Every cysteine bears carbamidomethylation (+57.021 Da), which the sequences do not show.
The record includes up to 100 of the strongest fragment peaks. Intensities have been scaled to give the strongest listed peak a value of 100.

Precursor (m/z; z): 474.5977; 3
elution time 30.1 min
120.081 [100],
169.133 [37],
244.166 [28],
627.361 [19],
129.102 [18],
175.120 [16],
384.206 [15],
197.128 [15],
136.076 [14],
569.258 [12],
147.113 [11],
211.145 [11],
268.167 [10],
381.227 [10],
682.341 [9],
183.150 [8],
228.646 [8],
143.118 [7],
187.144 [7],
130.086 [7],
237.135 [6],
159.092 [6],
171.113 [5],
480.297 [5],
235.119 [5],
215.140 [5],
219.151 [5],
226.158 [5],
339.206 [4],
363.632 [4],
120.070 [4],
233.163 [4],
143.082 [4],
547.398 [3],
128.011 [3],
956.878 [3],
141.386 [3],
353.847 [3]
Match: IPVAADDIFVHPK (very high)
Calculated mass: 1420.7715 Da
Precursor error: -0.1 ppm
Intensity explained: 79%
From protein: Chymotrypsin like elastase 3B (CELA3B, A0A8V0YWP8)
Protein's organism: Gallus gallus
Measured neutral mass: 1420.771 Da
Order not fixed by the main ion series: I1-P2, V3-D7
Explained peaks: 120.081 immonium F | 129.102 y1-H2O | 130.086 y1-NH3 | 143.082 int AA | 143.118 int VA-CO | 147.113 y1 | 169.133 int PV-CO | 171.113 int VA | 183.150 a2 | 197.128 int PV | 211.145 b2 | 235.119 int HP | 237.135 int VH | 244.166 y2 | 268.167 int PVA | 339.206 int PVAA | 381.227 y3 | 384.206 int FVH | 480.297 y4 | 569.258 int PVAADD | 627.361 y5 | 682.341 b7

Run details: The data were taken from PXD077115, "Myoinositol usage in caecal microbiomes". The sample was prepared from Gallus gallus. Conditions of this sample: material: enrichment culture cell pellet from caecal digesta; treatment: 13C-labelled myo-inositol, 1 mM; dose: 1 mM; time: 8 hour incubation; medium: anaerobic minimal medium, 39 °C. Digest: trypsin. Fragmentation was carried out by HCD, with Q Exactive HF as the instrument.